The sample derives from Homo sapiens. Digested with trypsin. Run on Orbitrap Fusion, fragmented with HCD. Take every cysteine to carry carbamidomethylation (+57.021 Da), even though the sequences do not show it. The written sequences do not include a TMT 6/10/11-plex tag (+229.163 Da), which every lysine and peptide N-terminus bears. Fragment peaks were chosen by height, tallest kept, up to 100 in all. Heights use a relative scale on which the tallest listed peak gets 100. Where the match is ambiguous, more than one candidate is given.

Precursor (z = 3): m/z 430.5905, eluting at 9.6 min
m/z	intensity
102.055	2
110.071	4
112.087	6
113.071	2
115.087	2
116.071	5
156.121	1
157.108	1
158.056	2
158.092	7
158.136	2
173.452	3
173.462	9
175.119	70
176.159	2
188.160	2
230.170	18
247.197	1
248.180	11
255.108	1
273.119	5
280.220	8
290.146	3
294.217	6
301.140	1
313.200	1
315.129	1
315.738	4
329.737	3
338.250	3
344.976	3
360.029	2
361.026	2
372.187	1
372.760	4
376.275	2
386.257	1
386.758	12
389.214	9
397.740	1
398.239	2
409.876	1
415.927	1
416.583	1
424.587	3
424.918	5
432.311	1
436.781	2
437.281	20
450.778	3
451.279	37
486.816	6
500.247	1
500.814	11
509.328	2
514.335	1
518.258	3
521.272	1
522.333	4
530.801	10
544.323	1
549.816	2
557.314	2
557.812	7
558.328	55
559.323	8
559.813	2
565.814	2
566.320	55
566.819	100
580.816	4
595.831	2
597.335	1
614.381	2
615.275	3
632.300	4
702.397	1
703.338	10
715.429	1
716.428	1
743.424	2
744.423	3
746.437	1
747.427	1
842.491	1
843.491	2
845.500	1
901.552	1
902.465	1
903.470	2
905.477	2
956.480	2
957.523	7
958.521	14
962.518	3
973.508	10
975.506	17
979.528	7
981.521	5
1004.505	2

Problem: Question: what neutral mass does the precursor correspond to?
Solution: From (m/z − 1.00728) × 3 we get 1288.750 Da.

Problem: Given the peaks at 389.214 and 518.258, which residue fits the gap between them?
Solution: The residue mass of glutamate (E) is 129.043, which matches the gap of 129.044.

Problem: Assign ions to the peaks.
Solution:
| m/z | ion |
|---|---|
| 175.119 | y1 +R |
| 290.146 | y2 +D |
| 389.214 | y3 +V |
| 518.258 | y4 +E |
| 632.300 | y5 +N |
| 703.338 | y6 +A |
| 294.217 | b1++ +K |
| 329.737 | b2++ +A |
| 386.758 | b3++ +N |
| 901.552 | b4 +E |
| 451.279 | b4++ |
| 500.814 | b5++ +V |
| 558.328 | b6++ +D |
| 157.108 | y1-H2O |
| 158.092 | y1-NH3 |
| 273.119 | y2-NH3 |
| 372.187 | y3-NH3 |
| 500.247 | y4-H2O |
| 615.275 | y5-NH3 |
| 549.816 | b6-NH3++ |
| 424.587 | prec-H2O+++ |
| 424.918 | prec-NH3+++ |
| 315.129 | internal ANE |
| 102.055 | imm E |
| 112.087 | imm R-NH3 |
| 230.170 | cleaved tag |

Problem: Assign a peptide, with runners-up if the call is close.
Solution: KANEVDR (confidence 99%)